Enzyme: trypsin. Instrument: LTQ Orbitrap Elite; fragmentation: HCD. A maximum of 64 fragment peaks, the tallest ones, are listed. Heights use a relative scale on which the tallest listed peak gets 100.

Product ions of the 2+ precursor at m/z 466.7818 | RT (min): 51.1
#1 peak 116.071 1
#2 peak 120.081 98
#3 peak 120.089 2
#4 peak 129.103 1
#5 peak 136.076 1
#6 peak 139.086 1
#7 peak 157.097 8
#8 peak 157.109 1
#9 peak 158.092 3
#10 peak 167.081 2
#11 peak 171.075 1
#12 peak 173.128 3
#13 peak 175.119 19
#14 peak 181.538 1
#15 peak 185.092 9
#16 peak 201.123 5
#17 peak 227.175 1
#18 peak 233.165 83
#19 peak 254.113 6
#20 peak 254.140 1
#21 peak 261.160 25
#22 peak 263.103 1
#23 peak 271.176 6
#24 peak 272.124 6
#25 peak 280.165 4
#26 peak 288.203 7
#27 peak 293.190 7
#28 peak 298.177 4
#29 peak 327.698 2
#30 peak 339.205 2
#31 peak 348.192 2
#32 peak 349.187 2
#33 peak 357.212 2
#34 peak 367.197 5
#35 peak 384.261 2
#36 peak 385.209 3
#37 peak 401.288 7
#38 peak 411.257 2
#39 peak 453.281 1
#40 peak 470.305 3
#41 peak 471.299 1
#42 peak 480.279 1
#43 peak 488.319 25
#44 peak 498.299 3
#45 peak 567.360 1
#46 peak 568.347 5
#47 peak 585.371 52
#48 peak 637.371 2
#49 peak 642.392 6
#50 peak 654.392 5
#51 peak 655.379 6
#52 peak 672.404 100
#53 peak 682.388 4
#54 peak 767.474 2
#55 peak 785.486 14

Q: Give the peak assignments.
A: 175.119 [y1 +R]; 288.203 [y2 +L]; 401.288 [y3 +I]; 488.319 [y4 +S]; 585.371 [y5 +P]; 293.190 [y5++]; 672.404 [y6 +S]; 785.486 [y7 +L]; 261.160 [b2 +FL]; 348.192 [b3 +S]; 157.109 [y1-H2O]; 158.092 [y1-NH3]; 271.176 [y2-NH3]; 384.261 [y3-NH3]; 470.305 [y4-H2O]; 567.360 [y5-H2O]; 568.347 [y5-NH3]; 654.392 [y6-H2O]; 655.379 [y6-NH3]; 327.698 [y6-H2O++]; 767.474 [y7-H2O]; 233.165 [a2]; 157.097 [internal-SP-CO]; 167.081 [internal-SP-H2O]; 173.128 [internal-LS-CO]; 185.092 [internal-SP]; 201.123 [internal-LS]; 227.175 [internal-IL]; 254.113 [internal-SPS-H2O]; 272.124 [internal-SPS]; 280.165 [internal-LSP-H2O]; 298.177 [internal-LSP]; 385.209 [internal-LSPS]; 411.257 [internal-PSIL]; 120.081 [immonium F]

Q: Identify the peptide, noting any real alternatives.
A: FLSPSILR (prob. 99%)